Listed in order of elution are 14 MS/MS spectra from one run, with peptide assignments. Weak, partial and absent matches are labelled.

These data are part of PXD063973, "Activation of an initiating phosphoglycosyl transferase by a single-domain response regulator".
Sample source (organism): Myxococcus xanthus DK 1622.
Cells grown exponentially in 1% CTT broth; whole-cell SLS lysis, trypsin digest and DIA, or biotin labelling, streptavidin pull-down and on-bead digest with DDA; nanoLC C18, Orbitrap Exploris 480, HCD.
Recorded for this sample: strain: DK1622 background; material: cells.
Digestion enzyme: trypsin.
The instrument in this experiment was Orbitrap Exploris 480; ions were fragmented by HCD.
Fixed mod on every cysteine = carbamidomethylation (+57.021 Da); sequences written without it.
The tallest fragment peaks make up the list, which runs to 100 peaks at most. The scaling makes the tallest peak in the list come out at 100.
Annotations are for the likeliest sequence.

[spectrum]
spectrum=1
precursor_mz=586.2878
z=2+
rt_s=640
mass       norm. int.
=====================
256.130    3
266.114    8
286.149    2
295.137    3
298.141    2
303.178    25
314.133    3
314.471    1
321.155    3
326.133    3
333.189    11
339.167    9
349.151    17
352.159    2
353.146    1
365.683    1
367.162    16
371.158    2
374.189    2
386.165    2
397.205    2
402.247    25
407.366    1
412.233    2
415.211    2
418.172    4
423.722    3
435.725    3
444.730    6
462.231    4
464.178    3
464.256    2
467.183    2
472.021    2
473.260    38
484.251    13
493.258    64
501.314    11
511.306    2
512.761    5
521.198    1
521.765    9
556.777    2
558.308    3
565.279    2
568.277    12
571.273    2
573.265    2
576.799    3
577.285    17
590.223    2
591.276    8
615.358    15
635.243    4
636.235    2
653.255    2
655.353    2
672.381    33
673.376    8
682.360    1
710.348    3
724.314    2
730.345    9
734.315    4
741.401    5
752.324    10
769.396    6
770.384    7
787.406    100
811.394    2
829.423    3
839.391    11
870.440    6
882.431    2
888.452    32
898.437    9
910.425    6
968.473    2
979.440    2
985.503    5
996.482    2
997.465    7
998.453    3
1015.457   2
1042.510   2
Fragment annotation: 303.178 = y2 | 402.247 = y3 | 501.314 = y4 | 615.358 = y5 | 672.381 = y6 | 787.406 = y7 | 888.452 = y8 | 444.730 = y8++ | 985.503 = y9 | 493.258 = y9++ | 521.765 = y10++ | 997.465 = b10 | 286.149 = y2-NH3 | 655.353 = y6-NH3 | 770.384 = y7-NH3 | 870.440 = y8-H2O | 435.725 = y8-H2O++ | 968.473 = y9-NH3 | 484.251 = y9-H2O++ | 512.761 = y10-H2O++ | 266.114 = b3-H2O | 367.162 = b4-H2O | 653.255 = b7-H2O | 752.324 = b8-H2O | 979.440 = b10-H2O | 256.130 = a3 | 577.285 = p-H2O++ | 314.133 = PTN[Deamidated] internal | 371.158 = GPTN[Deamidated] internal | 386.165 = N[Deamidated]GNV internal
Match: EGPTN[Deamidated]GNVVQR
Reliability: 0.99
Explained intensity: 64% | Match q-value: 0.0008

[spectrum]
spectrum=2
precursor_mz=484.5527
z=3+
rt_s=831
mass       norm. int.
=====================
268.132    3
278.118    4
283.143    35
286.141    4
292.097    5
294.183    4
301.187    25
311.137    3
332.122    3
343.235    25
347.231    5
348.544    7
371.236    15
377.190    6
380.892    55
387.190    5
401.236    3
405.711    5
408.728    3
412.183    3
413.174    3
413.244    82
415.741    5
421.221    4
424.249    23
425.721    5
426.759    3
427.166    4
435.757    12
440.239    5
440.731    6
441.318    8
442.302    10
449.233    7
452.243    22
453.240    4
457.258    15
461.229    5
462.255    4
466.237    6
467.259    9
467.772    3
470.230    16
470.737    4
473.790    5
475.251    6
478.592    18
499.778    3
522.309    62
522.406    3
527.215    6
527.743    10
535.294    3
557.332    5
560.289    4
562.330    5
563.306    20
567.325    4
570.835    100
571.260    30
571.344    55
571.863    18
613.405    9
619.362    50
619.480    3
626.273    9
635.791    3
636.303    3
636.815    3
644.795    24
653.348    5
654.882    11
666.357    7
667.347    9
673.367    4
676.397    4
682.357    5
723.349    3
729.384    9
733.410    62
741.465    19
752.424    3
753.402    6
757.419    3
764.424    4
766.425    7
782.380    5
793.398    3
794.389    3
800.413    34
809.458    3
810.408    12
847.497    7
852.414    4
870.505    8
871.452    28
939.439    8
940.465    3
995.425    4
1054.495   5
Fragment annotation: 567.325 = y4 | 682.357 = y5 | 753.402 = y6 | 810.408 = y7 | 405.711 = y7++ | 939.439 = y8 | 470.230 = y8++ | 1054.495 = y9 | 527.743 = y9++ | 571.260 = y10++ | 644.795 = y11++ | 311.137 = b2 | 793.398 = y7-NH3 | 461.229 = y8-H2O++ | 635.791 = y11-H2O++ | 283.143 = a2
Match: YFSDEGADRYTK
Reliability: 0.90
Explained intensity: 14% | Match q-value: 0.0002

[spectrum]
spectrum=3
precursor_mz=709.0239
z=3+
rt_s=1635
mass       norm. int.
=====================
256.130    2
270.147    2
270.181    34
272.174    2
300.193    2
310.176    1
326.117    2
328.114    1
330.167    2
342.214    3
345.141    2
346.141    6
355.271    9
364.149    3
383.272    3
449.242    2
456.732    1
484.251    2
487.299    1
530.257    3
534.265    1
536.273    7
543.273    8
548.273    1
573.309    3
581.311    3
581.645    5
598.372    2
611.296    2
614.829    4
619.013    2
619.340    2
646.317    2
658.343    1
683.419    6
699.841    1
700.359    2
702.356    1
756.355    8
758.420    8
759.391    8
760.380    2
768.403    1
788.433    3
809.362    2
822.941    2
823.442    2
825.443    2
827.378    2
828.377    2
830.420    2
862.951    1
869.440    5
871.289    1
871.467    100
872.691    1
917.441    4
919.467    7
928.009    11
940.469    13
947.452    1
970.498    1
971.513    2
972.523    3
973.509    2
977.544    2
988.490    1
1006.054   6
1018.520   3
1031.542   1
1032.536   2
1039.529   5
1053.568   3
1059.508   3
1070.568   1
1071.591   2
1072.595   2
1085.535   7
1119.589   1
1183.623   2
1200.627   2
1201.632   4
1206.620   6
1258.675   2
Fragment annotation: 573.309 = y6 | 702.356 = y7 | 830.420 = y9 | 917.441 = y10 | 988.490 = y11 | 1085.535 = y12 | 543.273 = y12++ | 611.296 = b5 | 827.378 = b7 | 940.469 = b8 | 1039.529 = b9 | 534.265 = y12-H2O++ | 809.362 = b7-H2O | 828.377 = b7 isotope
Match: SSHWLSELVPASAGEGAQAAR at M+1
Reliability: 0.90
Explained intensity: 14% | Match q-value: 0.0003

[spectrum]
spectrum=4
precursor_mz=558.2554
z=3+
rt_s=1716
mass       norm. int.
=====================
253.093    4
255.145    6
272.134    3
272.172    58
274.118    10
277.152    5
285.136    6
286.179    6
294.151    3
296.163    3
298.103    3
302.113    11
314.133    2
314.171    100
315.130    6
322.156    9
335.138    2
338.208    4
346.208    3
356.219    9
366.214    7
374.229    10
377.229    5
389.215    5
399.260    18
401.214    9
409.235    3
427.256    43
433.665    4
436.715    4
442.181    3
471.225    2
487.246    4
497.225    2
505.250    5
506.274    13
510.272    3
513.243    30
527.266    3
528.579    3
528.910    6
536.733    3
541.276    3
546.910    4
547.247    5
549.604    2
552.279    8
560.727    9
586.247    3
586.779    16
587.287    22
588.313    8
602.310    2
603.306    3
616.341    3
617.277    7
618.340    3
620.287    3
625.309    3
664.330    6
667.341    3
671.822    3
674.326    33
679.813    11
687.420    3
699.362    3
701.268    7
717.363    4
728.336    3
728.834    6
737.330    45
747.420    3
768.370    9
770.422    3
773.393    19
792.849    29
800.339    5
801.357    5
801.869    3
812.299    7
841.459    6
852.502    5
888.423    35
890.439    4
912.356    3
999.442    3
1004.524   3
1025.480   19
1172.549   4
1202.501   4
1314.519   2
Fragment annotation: 272.172 = y2 | 401.214 = y3 | 294.151 = y4++ | 674.326 = y5 | 773.393 = y6 | 888.423 = y7 | 1025.480 = y8 | 513.243 = y8++ | 1172.549 = y9 | 586.779 = y9++ | 679.813 = y10++ | 737.330 = y11++ | 801.357 = y12++ | 315.130 = b3 | 999.442 = b8 | 255.145 = y2-NH3 | 792.849 = y12-NH3++ | 298.103 = b3-NH3 | 253.093 = HD internal | 274.118 = SW internal | 285.136 = FH internal | 302.113 = DW internal
Match: AQDWFHDVSWEPR
Reliability: 0.99
Explained intensity: 44% | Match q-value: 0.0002

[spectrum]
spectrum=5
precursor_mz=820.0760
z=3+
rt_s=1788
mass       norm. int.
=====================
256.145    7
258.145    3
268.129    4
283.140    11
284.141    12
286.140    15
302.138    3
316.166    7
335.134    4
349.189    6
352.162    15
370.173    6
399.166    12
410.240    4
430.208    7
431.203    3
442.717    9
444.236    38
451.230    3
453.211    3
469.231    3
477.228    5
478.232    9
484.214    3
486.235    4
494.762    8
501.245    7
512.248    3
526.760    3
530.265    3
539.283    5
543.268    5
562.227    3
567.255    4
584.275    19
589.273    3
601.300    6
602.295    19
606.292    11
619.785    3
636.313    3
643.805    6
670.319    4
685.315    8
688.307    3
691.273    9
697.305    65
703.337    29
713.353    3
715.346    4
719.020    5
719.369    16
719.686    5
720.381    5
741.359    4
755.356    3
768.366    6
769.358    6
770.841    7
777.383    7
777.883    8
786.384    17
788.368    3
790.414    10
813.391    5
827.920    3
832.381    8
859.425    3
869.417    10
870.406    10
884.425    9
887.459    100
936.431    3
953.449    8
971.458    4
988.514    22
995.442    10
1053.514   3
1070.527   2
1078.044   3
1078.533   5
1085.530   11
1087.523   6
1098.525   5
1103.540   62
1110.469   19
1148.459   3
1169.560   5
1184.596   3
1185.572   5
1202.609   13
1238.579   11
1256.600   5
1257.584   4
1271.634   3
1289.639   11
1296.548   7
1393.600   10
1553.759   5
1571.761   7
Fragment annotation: 349.189 = y3 | 478.232 = y4 | 606.292 = y5 | 719.369 = y6 | 790.414 = y7 | 887.459 = y8 | 444.236 = y8++ | 988.514 = y9 | 494.762 = y9++ | 1103.540 = y10 | 1202.609 = y11 | 1289.639 = y12 | 286.140 = b3 | 530.265 = b5 | 601.300 = b6 | 715.346 = b7 | 786.384 = b8 | 1098.525 = b11 | 1169.560 = b12 | 1256.600 = b13 | 589.273 = y5-NH3 | 1085.530 = y10-H2O | 543.268 = y10-H2O++ | 1184.596 = y11-H2O | 1185.572 = y11-NH3 | 1271.634 = y12-H2O | 636.313 = y12-H2O++ | 1553.759 = y15-H2O | 777.383 = y15-H2O++ | 777.883 = y15-NH3++ | 827.920 = y16-H2O++ | 1078.044 = y21-H2O++ | 1078.533 = y21-NH3++ | 268.129 = b3-H2O | 512.248 = b5-H2O | 768.366 = b8-H2O | 769.358 = b8-NH3 | 869.417 = b9-H2O | 870.406 = b9-NH3 | 1238.579 = b13-H2O | 258.145 = a3 | 1070.527 = a11 | 283.140 = PNA internal | 302.138 = SVD internal | 316.166 = PFA internal | 370.173 = PNAS internal | 410.240 = PALQ internal | 430.208 = PFAN internal | 501.245 = PFANA internal | 539.283 = PALQE internal | 602.295 = PFANAT internal | 670.319 = PALQEM internal
Match: EGVPFANATPNASVDTPALQEMAK
Reliability: 0.90
Explained intensity: 60% | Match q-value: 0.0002

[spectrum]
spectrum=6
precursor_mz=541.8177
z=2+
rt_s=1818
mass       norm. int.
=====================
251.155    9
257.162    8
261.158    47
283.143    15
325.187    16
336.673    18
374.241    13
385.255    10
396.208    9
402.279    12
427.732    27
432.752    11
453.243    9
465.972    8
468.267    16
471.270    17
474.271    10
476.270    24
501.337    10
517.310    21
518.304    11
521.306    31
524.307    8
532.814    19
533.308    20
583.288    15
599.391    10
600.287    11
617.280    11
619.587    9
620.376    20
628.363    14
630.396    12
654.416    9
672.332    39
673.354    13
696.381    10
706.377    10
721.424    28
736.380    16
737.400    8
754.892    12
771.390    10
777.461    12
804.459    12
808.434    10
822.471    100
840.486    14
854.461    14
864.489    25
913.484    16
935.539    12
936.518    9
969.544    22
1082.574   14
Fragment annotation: 374.241 = y3 | 521.306 = y4 | 620.376 = y5 | 721.424 = y6 | 969.544 = y8 | 261.158 = b2 | 822.471 = b7 | 936.518 = b8 | 476.270 = y8-H2O++ | 804.459 = b7-H2O | 532.814 = p-H2O++ | 533.308 = p-NH3++ | 474.271 = VFLN internal
Match: LFTTVFLNK
Reliability: 0.99
Explained intensity: 39% | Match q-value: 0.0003

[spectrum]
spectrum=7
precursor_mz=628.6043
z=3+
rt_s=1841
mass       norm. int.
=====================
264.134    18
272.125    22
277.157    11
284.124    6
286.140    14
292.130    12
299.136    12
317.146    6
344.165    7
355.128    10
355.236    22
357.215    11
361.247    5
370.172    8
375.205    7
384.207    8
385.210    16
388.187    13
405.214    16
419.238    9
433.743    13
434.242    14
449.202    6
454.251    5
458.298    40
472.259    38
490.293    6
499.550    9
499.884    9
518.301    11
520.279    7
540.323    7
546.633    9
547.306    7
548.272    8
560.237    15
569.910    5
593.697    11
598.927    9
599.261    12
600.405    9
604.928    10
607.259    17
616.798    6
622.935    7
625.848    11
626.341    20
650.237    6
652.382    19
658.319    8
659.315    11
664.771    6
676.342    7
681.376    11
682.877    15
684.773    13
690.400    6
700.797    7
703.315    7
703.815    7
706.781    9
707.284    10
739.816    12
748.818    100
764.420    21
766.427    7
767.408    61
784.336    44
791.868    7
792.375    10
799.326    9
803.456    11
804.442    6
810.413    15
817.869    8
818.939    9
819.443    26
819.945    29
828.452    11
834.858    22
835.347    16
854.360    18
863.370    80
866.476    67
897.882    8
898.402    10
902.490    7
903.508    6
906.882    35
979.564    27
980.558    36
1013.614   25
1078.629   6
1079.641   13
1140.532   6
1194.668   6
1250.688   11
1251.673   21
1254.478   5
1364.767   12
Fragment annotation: 375.205 = y3 | 472.259 = y4 | 607.259 = y10++ | 664.771 = y11++ | 748.818 = y13++ | 784.336 = y14++ | 834.858 = y15++ | 863.370 = y16++ | 906.882 = y17++ | 604.928 = y17+++ | 317.146 = b4 | 388.187 = b5 | 454.251 = y4-H2O | 739.816 = y13-H2O++ | 854.360 = y16-H2O++ | 897.882 = y17-H2O++ | 299.136 = b4-H2O | 370.172 = b5-H2O | 622.935 = p-NH3+++ | 284.124 = PAD internal
Match: ASGTAPADMACDLLPPMK with a calcium ion in place of two protons (+37.947 Da) (unlocalised)
Reliability: 0.90

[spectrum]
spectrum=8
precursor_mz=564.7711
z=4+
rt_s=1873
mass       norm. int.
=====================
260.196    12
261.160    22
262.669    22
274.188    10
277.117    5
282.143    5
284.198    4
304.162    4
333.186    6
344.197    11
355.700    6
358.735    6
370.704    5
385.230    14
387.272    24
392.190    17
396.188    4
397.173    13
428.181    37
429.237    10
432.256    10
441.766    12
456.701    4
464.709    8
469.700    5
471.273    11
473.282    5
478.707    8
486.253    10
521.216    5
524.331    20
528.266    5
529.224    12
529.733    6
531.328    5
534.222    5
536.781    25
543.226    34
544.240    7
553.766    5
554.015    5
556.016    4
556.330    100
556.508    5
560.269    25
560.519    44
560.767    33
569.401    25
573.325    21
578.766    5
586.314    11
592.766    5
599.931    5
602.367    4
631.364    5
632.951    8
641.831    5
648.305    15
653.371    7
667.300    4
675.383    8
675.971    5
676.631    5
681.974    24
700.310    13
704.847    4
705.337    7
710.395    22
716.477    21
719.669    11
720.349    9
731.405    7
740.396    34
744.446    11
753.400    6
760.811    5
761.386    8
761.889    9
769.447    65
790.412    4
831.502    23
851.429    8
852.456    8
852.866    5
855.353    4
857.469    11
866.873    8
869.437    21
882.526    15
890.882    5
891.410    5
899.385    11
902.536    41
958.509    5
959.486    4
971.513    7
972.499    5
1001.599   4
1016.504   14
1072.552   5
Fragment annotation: 274.188 = y2 | 387.272 = y3 | 524.331 = y4 | 262.669 = y4++ | 653.371 = y5 | 710.395 = y6 | 355.700 = y6++ | 857.469 = y7 | 429.237 = y7++ | 971.513 = y8 | 486.253 = y8++ | 1072.552 = y9 | 536.781 = y9++ | 586.314 = y10++ | 899.385 = y15++ | 599.931 = y15+++ | 632.951 = y16+++ | 681.974 = y17+++ | 719.669 = y18+++ | 855.353 = b7 | 528.266 = y9-NH3++ | 641.831 = y11-H2O++ | 890.882 = y15-NH3++ | 560.269 = p-H2O++++ | 560.519 = p-NH3++++ | 560.767 = p-NH3++++ isotope
Match: VLFVNEDTEVTNFGEHLVR with a calcium ion in place of two protons (+37.947 Da); the site is not settled
Reliability: 0.90

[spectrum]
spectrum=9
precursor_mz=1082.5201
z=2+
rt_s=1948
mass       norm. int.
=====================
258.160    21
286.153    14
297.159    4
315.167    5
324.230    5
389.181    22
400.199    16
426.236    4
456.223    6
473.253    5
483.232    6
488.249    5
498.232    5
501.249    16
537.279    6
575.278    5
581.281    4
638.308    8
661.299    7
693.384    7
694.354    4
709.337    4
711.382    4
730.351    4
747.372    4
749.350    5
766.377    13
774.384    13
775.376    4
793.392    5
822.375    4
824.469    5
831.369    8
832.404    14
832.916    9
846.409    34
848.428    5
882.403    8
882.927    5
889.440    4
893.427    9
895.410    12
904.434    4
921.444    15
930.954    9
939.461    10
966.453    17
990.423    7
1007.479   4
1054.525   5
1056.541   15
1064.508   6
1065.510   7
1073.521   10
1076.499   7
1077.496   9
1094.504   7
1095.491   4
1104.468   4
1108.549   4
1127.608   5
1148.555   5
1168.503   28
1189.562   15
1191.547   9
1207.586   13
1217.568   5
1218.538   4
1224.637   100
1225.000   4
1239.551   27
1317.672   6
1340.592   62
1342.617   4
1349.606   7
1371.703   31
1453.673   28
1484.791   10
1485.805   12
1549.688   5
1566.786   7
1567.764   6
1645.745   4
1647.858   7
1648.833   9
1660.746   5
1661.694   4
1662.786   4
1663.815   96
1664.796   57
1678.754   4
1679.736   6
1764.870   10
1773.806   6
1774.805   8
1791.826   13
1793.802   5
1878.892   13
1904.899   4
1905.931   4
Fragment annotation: 581.281 = y4 | 638.308 = y5 | 709.337 = y6 | 766.377 = y7 | 895.410 = y8 | 966.453 = y9 | 1168.503 = y11 | 1239.551 = y12 | 1340.592 = y13 | 1453.673 = y14 | 1566.786 = y15 | 1663.815 = y16 | 832.404 = y16++ | 1764.870 = y17 | 882.927 = y17++ | 1878.892 = y18 | 286.153 = b2 | 400.199 = b3 | 501.249 = b4 | 711.382 = b6 | 824.469 = b7 | 749.350 = y7-NH3 | 775.376 = y15-NH3++ | 930.954 = y18-H2O++ | 483.232 = b4-H2O | 693.384 = b6-H2O | 694.354 = b6-NH3 | 258.160 = a2 | 473.253 = a4 | 1073.521 = p-H2O++ | 297.159 = VNT-H2O internal | 315.167 = VNT internal | 324.230 = PII internal | 426.236 = NTPI internal
Match: WVNTPIITASDAEGAGQMFR
Reliability: 0.90
Explained intensity: 43% | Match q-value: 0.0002

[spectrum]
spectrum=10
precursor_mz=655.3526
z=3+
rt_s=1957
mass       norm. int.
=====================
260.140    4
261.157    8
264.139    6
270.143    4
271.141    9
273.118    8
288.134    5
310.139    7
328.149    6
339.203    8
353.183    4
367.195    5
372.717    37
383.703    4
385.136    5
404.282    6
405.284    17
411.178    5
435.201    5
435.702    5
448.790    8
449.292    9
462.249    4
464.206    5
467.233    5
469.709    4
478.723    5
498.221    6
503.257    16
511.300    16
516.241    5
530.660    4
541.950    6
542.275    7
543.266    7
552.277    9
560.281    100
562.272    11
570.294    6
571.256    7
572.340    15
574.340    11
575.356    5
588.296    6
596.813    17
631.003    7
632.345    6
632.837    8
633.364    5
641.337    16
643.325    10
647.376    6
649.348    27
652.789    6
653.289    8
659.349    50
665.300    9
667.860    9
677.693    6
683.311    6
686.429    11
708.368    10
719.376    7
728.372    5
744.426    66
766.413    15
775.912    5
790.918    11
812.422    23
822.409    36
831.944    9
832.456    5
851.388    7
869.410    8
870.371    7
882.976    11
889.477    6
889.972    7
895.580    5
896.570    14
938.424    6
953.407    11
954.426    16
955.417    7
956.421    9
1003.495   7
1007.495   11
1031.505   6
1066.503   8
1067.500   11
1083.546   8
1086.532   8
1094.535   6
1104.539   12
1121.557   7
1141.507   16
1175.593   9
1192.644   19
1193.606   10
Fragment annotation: 261.157 = y2 | 647.376 = y6 | 744.426 = y7 | 372.717 = y7++ | 596.813 = y11++ | 790.918 = y15++ | 882.976 = y17++ | 271.141 = b3 | 659.349 = b7 | 1121.557 = b11 | 1175.593 = y11-NH3 | 588.296 = y11-NH3++ | 367.195 = b4-NH3 | 641.337 = b7-H2O | 1003.495 = b10-NH3 | 1104.539 = b11-NH3 | 649.348 = p-H2O+++ | 270.143 = PAT internal | 339.203 = AGLP internal
Match: QAAIFAGLPETVPATTLNK with a sodium ion in place of a proton (+21.982 Da); the site is not settled
Reliability: 0.90

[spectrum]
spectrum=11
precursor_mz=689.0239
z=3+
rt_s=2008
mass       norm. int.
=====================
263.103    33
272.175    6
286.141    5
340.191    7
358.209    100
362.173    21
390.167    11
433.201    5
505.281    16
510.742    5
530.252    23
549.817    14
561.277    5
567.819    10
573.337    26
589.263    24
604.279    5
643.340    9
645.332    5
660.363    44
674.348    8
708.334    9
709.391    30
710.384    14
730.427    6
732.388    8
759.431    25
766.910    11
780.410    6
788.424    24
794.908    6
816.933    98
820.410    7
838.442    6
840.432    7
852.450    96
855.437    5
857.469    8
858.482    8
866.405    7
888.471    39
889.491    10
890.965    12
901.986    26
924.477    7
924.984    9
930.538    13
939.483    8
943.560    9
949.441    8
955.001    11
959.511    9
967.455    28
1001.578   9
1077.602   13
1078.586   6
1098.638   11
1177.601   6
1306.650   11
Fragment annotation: -
Match: unknown

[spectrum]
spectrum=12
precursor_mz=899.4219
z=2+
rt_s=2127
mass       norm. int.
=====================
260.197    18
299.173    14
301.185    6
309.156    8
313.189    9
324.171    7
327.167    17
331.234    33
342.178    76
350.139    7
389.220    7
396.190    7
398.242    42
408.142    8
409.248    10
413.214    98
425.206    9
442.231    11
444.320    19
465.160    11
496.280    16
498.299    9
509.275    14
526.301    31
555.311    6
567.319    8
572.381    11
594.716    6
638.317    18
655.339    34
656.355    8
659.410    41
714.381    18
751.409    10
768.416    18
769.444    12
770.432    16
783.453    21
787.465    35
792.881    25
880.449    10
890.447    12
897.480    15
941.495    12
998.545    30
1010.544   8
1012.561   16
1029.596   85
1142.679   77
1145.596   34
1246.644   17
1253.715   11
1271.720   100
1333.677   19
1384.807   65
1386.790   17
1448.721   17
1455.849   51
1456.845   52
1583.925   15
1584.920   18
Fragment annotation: 409.248 = y3 | 496.280 = y4 | 567.319 = y5 | 714.381 = y6 | 941.495 = y8 | 998.545 = y9 | 1145.596 = y10 | 1246.644 = y11 | 1333.677 = y12 | 1448.721 = y13 | 350.139 = b3 | 465.160 = b4
Match: GYEDSTFGNIFASYVK
Reliability: 0.90
Explained intensity: 14% | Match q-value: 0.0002

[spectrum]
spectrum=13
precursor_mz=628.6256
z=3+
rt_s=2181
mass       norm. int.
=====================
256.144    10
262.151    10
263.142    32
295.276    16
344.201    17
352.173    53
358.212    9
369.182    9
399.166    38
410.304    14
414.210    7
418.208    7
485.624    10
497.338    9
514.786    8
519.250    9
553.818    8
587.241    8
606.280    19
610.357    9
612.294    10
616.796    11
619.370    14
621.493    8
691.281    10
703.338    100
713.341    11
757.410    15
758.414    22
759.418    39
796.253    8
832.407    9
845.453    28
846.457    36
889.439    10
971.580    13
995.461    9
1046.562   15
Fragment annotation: 418.208 = y4 | 519.250 = y5 | 606.280 = y6 | 703.338 = y7 | 352.173 = y7++ | 995.461 = y9 | 344.201 = b3 | 889.439 = b7 | 399.166 = PWD internal
Match: LMVFPWDYEPSTGDAR
Reliability: 0.90
Explained intensity: 39% | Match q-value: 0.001

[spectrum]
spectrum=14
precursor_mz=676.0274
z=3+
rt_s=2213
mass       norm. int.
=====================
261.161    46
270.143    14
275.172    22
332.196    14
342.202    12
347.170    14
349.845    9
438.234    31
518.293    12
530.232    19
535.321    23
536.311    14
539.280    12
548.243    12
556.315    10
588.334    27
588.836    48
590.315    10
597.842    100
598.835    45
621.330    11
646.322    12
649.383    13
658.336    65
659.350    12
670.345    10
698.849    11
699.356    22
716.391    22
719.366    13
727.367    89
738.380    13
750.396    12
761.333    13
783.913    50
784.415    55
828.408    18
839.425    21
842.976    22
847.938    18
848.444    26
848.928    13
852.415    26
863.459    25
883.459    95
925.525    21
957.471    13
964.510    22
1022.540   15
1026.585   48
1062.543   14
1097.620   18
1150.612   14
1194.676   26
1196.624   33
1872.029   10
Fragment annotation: 275.172 = y3 | 588.334 = y6 | 716.391 = y7 | 863.459 = y8 | 964.510 = y9 | 698.849 = y13++ | 727.367 = y14++ | 783.913 = y15++ | 847.938 = y16++ | 883.459 = y17++ | 261.161 = b2 | 332.196 = b3 | 852.415 = b8 | 1062.543 = b10 | 699.356 = y7-NH3 | 839.425 = y16-NH3++ | 556.315 = b5-NH3 | 670.345 = p-NH3+++ | 347.170 = FAQ internal | 784.415 = y15++ isotope | 848.444 = y16++ isotope
Match: LFAQLGAEPLTFQALEGAK + a sodium ion in place of a proton (+21.982 Da) (site open)
Reliability: 0.90